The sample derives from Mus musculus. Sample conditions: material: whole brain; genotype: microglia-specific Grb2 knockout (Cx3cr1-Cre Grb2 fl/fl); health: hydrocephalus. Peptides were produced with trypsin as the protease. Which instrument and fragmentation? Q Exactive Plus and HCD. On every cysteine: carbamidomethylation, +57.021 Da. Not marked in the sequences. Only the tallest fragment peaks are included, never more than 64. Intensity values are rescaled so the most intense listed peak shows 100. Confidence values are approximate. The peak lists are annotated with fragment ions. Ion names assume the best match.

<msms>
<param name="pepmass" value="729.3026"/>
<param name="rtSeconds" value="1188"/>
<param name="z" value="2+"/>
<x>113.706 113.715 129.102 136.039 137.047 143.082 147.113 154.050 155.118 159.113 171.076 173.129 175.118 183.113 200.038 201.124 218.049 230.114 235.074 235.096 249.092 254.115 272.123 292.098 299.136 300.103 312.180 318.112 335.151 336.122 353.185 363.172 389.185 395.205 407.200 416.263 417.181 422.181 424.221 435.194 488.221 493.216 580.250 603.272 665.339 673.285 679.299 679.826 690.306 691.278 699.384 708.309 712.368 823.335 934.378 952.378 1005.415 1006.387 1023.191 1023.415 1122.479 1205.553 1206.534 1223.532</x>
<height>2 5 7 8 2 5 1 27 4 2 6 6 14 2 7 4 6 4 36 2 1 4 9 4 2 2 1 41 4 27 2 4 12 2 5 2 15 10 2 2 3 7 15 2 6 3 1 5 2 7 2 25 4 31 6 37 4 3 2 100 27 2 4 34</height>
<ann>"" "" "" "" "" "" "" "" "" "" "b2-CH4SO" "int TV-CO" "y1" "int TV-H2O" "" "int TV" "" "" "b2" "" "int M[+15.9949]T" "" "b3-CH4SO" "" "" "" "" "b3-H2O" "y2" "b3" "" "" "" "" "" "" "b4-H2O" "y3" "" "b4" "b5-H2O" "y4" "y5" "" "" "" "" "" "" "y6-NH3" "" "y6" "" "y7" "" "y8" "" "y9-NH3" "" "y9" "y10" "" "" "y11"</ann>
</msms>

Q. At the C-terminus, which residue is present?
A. It is arginine (R).

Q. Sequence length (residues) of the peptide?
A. Length: 13 residues.

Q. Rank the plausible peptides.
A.
1. SM[+15.9949]TVAEDQSASCR: confident

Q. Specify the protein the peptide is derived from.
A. Isoform 4 of Microtubule-associated protein 4 (Map4, P27546-4), residues 352 to 364 (other genes whose proteins hold it: 1).

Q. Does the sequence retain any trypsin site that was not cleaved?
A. None were missed.

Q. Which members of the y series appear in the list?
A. y1, y2, y3, y4, y5, y6, y7, y8, y9, y10 and y11.

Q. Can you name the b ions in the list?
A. b2, b3 and b4.